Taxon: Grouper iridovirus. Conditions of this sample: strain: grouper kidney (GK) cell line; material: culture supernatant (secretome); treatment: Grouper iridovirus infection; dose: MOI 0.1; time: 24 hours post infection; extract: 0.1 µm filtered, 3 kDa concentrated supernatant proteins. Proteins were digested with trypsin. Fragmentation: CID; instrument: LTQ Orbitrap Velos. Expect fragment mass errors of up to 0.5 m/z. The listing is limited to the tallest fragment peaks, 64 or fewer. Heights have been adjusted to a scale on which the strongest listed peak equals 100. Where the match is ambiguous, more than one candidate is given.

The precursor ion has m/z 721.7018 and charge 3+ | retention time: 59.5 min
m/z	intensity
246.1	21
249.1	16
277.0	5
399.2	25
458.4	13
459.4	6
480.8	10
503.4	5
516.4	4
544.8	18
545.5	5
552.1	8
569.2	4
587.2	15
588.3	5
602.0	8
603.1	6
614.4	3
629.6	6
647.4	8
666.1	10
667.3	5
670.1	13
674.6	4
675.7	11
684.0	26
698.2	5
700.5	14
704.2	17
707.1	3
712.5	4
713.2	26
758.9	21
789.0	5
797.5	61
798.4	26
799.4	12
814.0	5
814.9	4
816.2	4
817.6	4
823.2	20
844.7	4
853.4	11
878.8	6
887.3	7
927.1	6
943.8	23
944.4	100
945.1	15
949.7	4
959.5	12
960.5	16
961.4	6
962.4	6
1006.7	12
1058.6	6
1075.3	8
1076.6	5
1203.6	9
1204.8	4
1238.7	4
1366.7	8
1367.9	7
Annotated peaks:
y2	246.1
a2	249.1
b2	277.0
y7(2+)	399.2
y4	458.4
y8(2+)	480.8
y9(2+)	544.8
y5-H2O	569.2
y5	587.2
y5+i	588.3
b5	647.4
y11(2+)	666.1
b10(2+)	684.0
y6	700.5
y12(2+)	758.9
b12(2+)	789.0
y7	797.5
y7+i	798.4
y13-H2O(2+)	814.0
y13(2+)	823.2
b13(2+)	853.4
y14(2+)	887.3
y15(2+) or b7-H2O	944.4
b15(2+)	959.5
y8	960.5
y8+i	961.4
b7	962.4
b8-NH3	1058.6
b8	1075.3
b9	1203.6
b9+i	1204.8
b10	1366.7
Putative peptide: YINQQWELKYPIEPDAR
Estimated probability: 0.99
Modifications: none
Chemical formula: C100H147N25O29
Precursor error: +1.8 ppm
Cleavages seen: 13 of 16
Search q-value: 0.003
Taxon: Grouper iridovirus
Neutral mass: 2162.084 Da
Residues the ladder does not order: Y1-I2, P14-D15, A16-R17